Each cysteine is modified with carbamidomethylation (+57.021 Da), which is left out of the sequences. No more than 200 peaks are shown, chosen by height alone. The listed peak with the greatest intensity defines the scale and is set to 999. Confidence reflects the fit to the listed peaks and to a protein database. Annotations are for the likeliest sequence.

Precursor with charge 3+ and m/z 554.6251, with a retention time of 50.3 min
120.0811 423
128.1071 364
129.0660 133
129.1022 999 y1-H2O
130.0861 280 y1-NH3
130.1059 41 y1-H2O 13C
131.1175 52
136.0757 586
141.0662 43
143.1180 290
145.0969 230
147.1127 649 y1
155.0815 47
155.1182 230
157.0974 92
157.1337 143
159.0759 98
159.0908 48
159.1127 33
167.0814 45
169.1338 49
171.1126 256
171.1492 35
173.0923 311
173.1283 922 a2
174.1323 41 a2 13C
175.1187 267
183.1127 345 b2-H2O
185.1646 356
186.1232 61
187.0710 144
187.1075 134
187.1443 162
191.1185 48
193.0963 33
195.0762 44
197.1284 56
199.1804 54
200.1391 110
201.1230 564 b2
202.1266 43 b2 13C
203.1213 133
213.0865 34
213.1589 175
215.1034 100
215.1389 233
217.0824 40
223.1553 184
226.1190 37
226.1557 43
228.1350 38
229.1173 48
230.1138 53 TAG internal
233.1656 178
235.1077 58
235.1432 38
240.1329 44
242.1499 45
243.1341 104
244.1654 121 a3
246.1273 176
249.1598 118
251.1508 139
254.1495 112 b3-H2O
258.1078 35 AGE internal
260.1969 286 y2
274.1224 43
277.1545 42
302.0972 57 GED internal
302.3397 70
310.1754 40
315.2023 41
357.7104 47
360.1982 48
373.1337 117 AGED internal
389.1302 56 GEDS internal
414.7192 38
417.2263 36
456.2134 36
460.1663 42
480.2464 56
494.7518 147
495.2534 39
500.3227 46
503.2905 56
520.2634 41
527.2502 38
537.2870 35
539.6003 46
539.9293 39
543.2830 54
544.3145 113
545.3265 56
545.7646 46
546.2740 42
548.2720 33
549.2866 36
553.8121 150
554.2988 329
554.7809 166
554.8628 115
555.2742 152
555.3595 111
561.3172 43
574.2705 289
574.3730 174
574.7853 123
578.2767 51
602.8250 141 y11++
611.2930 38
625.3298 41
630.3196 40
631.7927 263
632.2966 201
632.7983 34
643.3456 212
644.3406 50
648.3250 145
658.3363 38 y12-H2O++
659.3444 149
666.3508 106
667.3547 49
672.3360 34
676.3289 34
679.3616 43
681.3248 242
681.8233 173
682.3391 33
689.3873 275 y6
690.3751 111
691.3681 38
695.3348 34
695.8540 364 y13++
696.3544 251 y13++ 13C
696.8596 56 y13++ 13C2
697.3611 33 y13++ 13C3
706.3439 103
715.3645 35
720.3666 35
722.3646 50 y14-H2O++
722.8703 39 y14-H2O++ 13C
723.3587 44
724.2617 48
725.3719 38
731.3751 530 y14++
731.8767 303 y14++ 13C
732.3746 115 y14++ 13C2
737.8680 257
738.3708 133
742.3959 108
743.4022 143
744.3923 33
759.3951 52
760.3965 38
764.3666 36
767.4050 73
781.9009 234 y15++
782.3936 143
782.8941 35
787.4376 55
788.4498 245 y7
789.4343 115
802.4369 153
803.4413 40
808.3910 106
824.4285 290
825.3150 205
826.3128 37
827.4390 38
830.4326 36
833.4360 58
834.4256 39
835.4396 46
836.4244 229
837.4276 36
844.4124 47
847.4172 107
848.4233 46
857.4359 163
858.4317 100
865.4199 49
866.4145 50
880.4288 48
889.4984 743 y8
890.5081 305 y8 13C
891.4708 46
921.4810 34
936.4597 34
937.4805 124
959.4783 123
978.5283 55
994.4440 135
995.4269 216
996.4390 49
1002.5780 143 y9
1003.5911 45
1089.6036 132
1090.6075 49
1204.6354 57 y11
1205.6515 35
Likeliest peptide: VTAGEDSITVDGKEIK - 99%
Modified residues: none; Theoretical neutral mass: 1660.8519 Da; Precursor mass error: +0.9 ppm; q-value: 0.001; Precursor neutral mass: 1660.853 Da; Order taken from the database: G4-E5, D6-S7, D11-E14

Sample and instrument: Digestion protease: trypsin.